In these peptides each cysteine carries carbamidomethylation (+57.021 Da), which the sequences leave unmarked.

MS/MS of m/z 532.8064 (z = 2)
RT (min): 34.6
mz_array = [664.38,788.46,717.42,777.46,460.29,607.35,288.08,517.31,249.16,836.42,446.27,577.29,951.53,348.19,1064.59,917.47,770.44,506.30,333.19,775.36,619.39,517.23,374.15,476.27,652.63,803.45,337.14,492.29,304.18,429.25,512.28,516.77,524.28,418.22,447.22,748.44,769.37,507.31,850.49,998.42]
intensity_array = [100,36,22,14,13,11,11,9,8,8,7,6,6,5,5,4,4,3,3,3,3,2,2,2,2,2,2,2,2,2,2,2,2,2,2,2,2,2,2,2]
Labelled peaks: 333.19 y3; 446.27 y4; 517.31 y5; 717.42 y7; 788.46 y8; 951.53 y9; 476.27 y9++; 348.19 b3; 429.25 y4-NH3; 770.44 y8-H2O; 249.16 a2
Interpretation: LYASLALTGR
P(correct): 99%
Modified residues: none | Elemental formula: C48H81N13O14 | Theoretical neutral mass: 1063.6026 Da | Share of listed intensity explained: 32% | Bonds covered: 6 of 9 | Precursor neutral mass: 1063.598 Da | Order not shown by the fragments: S4-L5, T8-R10
Probably co-isolated: DGDIGFSVVR, charge 2, m/z 532.77; its peaks: 288.08 b3; 460.29 y4; 664.38 y6; 777.46 y7

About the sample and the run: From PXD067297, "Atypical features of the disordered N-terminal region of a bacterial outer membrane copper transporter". This sample is of Caulobacter vibrioides NA1000 origin. Sample details: strain: NA1000; medium: PYE. Digestion of the proteins employed trypsin. Instrument for these spectra: timsTOF Pro.